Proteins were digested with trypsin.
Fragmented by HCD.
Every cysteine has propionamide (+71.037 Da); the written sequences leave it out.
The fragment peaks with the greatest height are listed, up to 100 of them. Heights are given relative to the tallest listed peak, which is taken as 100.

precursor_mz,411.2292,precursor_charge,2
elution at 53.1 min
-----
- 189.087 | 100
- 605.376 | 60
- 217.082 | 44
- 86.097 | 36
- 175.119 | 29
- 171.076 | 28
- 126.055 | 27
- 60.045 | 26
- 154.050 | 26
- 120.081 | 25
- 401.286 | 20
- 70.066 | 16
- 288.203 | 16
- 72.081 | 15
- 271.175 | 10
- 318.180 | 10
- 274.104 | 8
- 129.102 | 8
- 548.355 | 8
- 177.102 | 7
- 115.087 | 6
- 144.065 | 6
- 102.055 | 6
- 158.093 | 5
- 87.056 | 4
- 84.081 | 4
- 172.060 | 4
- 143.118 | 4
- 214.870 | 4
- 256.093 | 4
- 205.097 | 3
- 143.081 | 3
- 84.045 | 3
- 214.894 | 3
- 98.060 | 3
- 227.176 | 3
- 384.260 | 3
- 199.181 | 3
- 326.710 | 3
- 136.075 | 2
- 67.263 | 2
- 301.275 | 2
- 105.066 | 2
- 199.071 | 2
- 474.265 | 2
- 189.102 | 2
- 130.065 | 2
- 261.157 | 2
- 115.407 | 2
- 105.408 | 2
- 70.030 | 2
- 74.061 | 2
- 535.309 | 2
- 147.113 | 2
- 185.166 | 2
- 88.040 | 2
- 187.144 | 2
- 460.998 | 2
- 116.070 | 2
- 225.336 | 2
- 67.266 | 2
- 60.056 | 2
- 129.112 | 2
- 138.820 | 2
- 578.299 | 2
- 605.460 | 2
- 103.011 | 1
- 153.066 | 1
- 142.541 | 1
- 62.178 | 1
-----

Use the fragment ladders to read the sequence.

The neutral mass is 820.444 Da for the 2+ precursor at m/z 411.2292.

Take water plus a proton (19.018) as the start and read the y series from the C-terminus:
y1 175.119: +156.101 = R
y2 288.203: +113.084 = L/I
y3 401.286: +113.083 = L/I
y4 548.355: +147.069 = F
y5 605.376: +57.021 = G
Last y ion to whole peptide (MH+): 216.08 = maybe D + T, or E + S; order not shown

b series (read from the N-terminus; start 1.007, a proton):
b2 217.082: +216.075 = maybe D + T, or E + S; order not shown
b3 274.104: +57.022 = G

Sequence with mass gaps: [216.075]GFLLR. Mass does not tell L from I, so L stands for either.

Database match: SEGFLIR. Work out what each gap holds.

216.075 = SE (calculated 216.075)
Its calculated mass is 820.444 Da, and the precursor gives 820.444.

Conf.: near certain
Ion assignments: y1 +R at 175.119, y2 +I at 288.203, y3 +L at 401.286, y4 +F at 548.355, y5 +G at 605.376, b2 +SE at 217.082, b3 +G at 274.104, y1-NH3 at 158.093, y2-NH3 at 271.175, y3-NH3 at 384.260, b2-H2O at 199.071, b3-H2O at 256.093, a1 at 60.045, a2 at 189.087, int GF-CO at 177.102, int LI-CO at 199.181, int GF at 205.097, int LI at 227.176, int FL at 261.157, int GFL at 318.180, imm E-H2O at 84.045, imm L/I at 86.097, imm E at 102.055, imm F at 120.081, imm R at 129.112